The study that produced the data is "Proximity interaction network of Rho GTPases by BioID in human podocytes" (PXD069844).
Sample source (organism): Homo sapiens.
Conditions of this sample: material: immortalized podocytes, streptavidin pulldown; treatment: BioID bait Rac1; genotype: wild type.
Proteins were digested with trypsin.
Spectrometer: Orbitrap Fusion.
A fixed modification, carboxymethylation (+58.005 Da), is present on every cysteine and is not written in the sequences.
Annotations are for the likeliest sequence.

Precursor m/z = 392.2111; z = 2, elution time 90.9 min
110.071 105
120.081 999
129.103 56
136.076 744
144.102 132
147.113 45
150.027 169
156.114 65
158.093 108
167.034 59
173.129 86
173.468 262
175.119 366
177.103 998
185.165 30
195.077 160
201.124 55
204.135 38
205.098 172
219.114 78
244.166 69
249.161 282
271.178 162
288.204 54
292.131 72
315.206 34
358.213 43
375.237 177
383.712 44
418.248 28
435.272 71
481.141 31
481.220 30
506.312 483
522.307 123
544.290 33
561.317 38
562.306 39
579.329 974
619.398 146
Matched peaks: y1 +R 175.119, y2 +L 288.204, y3 +S 375.237, y4 +F 522.307, y5 +G 579.329, b2 +GF 205.098, y1-NH3 158.093, y2-NH3 271.178, y3-NH3 358.213, y5-H2O 561.317, y5-NH3 562.306, a2 177.103, internal SL-CO 173.129, internal SL 201.124, internal GFS 292.131, imm(F) 120.081
Candidates:
  GFGFSLR (very high)
Formula: C37H54N10O9
Precursor error: +0.2 ppm
Matched intensity: 58%